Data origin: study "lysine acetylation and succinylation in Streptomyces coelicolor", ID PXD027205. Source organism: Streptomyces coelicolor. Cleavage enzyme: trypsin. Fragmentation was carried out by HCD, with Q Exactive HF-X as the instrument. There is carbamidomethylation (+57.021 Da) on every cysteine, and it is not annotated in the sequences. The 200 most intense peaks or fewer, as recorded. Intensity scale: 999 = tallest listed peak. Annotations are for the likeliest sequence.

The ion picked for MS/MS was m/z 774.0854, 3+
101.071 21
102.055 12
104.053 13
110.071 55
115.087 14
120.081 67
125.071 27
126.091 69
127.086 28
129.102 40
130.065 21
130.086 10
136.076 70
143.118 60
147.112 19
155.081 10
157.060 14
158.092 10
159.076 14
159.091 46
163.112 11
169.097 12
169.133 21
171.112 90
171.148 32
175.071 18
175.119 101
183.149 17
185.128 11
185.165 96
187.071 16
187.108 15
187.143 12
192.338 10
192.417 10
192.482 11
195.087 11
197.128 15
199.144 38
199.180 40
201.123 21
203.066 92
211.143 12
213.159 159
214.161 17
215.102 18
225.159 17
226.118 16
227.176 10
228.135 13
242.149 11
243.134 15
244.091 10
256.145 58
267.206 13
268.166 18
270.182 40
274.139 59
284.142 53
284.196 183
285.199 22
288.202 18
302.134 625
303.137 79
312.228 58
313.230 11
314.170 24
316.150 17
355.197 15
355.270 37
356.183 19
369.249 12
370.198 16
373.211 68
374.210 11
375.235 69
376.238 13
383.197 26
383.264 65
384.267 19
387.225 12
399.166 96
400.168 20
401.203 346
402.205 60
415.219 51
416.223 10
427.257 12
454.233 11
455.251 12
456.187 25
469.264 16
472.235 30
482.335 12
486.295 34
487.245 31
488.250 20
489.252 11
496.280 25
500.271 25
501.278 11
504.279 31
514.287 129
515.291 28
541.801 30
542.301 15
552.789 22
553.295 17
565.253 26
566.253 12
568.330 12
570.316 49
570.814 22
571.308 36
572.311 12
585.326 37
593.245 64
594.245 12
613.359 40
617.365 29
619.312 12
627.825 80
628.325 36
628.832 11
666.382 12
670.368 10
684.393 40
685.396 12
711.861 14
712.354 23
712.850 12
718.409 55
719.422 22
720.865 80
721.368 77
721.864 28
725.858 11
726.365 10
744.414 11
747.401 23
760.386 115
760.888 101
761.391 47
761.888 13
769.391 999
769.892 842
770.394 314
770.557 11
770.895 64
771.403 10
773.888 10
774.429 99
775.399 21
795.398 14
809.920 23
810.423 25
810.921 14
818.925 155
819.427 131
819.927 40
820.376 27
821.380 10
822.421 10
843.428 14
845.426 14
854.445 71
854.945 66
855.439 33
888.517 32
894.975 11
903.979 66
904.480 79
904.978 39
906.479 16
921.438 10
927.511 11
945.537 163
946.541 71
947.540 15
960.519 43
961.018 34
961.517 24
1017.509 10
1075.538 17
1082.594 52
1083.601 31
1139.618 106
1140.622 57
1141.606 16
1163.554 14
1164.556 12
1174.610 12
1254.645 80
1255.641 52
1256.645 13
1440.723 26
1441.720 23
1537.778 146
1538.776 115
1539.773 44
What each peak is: 769.39 y13++, 769.89 y13++ isotope, 302.13 b3+, 401.20 b4+, 770.39 y13++ 2nd isotope, 284.20 IVA internal, 945.54 y8+, 213.16 VI internal, 818.93 y14++, 1537.78 y13+, 819.43 y14++ isotope, 514.29 b5+, 1538.78 y13+ isotope, 760.39 y13-H2O++, 1139.62 y10+, 760.89 y13-H2O++ isotope, 175.12 y1+, 399.17 PWD internal, 185.17 VI-CO internal, 203.07 b2+, 171.11 VA internal, 1254.65 y11+, 627.83 y11++, 720.87 y12++, 904.48 y16++ isotope, 303.14 b3+ isotope, 721.37 y12++ isotope, 854.45 y15++, 946.54 y8+ isotope, 375.24 y3+, 126.09 Imm-K(ac)-NH3, 373.21 a4+, 854.95 y15++ isotope, 903.98 y16++, 383.26 VIVA internal, 770.90 y13++ 3rd isotope, 593.25 PWDGH internal, 402.21 b4+ isotope, 143.12 Imm-K(ac), 274.14 a3+, 312.23 VVI internal, 1140.62 y10+ isotope, 718.41 y6+, 110.07 Imm-H, 1082.59 y9+, 1255.64 y11+ isotope, 570.32 y10++, 761.39 y13-H2O++ 2nd isotope, 159.09 Imm-W, 1539.77 y13+ 2nd isotope, 960.52 y17++, 819.93 y14++ 2nd isotope, 684.39 b7+, 613.36 b6+, 270.18 VAV internal, 904.98 y16++ 2nd isotope, 199.14 VV internal, 628.33 y11++ isotope, 486.30 a5+, 961.02 y17++ isotope, 855.44 y15++ 2nd isotope, 888.52 y7+, 171.15 VV-CO internal, 1083.60 y9+ isotope, 504.28 y4+, 541.80 y9++, 617.37 y5+, 515.29 b5+ isotope, 721.86 y12++ 2nd isotope, 383.20 b4-H2O+, 1440.72 y12+, 496.28 b5-H2O+, 810.42 y14-H2O++ isotope, 456.19 PWDG internal, 314.17 DVV internal, 961.52 y17++ 2nd isotope, 712.35 y12-NH3++, 809.92 y14-H2O++, 1441.72 y12+ isotope, 285.20 IVA internal isotope, 570.81 y10++ isotope, 169.13 VP-CO internal, 201.12 SL internal, 400.17 PWD internal isotope, 384.27 VIVA internal isotope, 175.07 a2+, 288.20 y2+, 268.17 AVP internal, 215.10 DV internal, 214.16 VI internal isotope, 187.11 DV-CO internal, 197.13 VP internal, 542.30 y9++ isotope, 243.13 LE internal, 947.54 y8+ 2nd isotope, 711.86 y12-H2O++, 810.92 y14-H2O++ 2nd isotope, 843.43 b16-H2O++, 376.24 y3+ isotope, 761.89 y13-H2O++ 3rd isotope, 1256.65 y11+ 2nd isotope, 228.14 GK[Acetyl] internal, 102.06 Imm-E, 712.85 y12-NH3++ isotope, 619.31 y11-NH3++, 685.40 b7+ isotope, 666.38 b7-H2O+, 594.25 PWDGH internal isotope, 427.26 DVVI internal, 374.21 a4+ isotope, 313.23 VVI internal isotope, 628.83 y11++ 2nd isotope, 195.09 GH internal, 894.98 y16-H2O++, 158.09 y1-NH3+
Proposed peptide: SDVVIVAVPWDGHGK[Acetyl]TLESLR (prob. 99%)
Elemental formula: C104H166N28O32; Calculated monoisotopic mass: 2319.2223 Da; Share of listed intensity explained: 83%; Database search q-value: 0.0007; Protein match: Oxidoreductase (SCO2262, Q9RKR6); Residues: 88-108; Protein's organism: Streptomyces coelicolor; Order taken from the database: S1-D2